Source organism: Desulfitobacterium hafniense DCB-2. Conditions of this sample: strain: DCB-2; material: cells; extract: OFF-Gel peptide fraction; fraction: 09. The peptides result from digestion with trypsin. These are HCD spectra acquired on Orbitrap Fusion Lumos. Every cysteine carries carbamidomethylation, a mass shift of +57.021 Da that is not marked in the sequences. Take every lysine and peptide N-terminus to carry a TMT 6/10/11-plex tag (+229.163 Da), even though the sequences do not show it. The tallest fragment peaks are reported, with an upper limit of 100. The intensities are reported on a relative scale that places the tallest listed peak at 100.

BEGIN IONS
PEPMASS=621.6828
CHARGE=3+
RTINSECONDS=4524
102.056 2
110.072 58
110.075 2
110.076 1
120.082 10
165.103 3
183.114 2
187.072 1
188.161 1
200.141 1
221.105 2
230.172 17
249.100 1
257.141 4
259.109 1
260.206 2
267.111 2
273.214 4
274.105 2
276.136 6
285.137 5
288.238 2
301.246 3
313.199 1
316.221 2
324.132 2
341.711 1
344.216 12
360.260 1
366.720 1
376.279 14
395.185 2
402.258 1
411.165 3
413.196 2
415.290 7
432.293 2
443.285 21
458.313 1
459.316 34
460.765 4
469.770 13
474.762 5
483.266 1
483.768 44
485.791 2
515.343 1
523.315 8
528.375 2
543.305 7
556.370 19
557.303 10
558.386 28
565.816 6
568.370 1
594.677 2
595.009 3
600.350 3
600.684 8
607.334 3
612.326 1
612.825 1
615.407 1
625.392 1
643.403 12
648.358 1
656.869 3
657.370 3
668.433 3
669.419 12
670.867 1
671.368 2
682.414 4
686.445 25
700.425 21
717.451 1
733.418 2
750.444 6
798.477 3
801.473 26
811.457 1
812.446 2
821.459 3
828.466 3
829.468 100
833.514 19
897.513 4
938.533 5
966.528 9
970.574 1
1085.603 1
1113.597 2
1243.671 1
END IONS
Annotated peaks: imm. E = 102.056, imm. H = 110.072, imm. F = 120.082, int. GE = 187.072, intact tag = 230.172, int. EH-H2O = 249.100, int. HF-CO = 257.141, int. EH = 267.111, int. SGE = 274.105, int. FQ = 276.136, int. HF = 285.137, a1 = 316.221, int. GEH = 324.132, b1 = 344.216, y1 = 376.279, int. SGEH = 411.165, int. HFQ = 413.196, a2 = 415.290, b2 = 443.285, y2-CH4SO = 459.316, b7-H2O 2+ = 474.762, b7 2+ = 483.768, y2 = 523.315, a3 = 528.375, b3 = 556.370, b8 2+ = 557.303, y3-CH4SO = 558.386, precursor-CH4SO 3+ = 600.350, b9-H2O 2+ = 612.326, b9-H2O 2+ 13C = 612.825, a4 = 615.407, b4-H2O = 625.392, b4 = 643.403, b10 2+ = 670.867, b10 2+ 13C = 671.368, b5-H2O = 682.414, y4-CH4SO = 686.445, b5 = 700.425, y4-NH3 = 733.418, y4 = 750.444, a6 = 801.473, b6-H2O = 811.457, b6-NH3 = 812.446, b6 = 829.468, y5-CH4SO = 833.514, y5 = 897.513, a7 = 938.533, b7 = 966.528, y6-CH4SO = 970.574, a8 = 1085.603, b8 = 1113.597, y9-CH4SO = 1243.671
Likeliest peptide: NVISGEHFQVM[Oxidation]K, confident, 99%
Mods: oxidation on M11
Monoisotopic mass: 1862.0126 Da
Precursor error: +7.5 ppm
Backbone bonds with an ion: 10 of 11
Protein match: Adenosylhomocysteinase (ahcY, B8G010)
Protein positions: 285-296
Precursor neutral mass: 1862.027 Da